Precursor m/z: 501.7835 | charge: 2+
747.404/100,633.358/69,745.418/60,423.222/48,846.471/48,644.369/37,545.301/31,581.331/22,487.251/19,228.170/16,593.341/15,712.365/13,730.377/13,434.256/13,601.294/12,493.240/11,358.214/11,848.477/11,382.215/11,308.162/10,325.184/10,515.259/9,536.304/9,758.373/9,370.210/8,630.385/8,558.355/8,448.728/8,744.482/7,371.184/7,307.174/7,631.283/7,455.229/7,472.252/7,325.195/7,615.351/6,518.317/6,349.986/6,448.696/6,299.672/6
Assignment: [Carbamidomethyl]-VVNPLFEK, strong
Molecular formula: C47H75N11O13 | Error: -2.1 ppm | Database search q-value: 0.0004 | Measured neutral mass: 1001.552 Da
Assignments:
ion	m/z
a2	228.17
int. NPL	325.18
int. PLF	358.21
b3	370.21
y3	423.22
int. NPLF	472.25
int. PLFE	487.25
y4	536.30
y5-H2O	615.35
y5	633.36
y6-NH3	730.38
y6	747.40
y7	846.47

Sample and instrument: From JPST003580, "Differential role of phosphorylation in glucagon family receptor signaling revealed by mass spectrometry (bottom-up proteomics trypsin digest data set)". The sample originates from Homo sapiens. Sample details: strain: FreeStyle 293-F; material: cells; treatment: vehicle (DMSO); time: 10 min. Digestion of the proteins employed trypsin.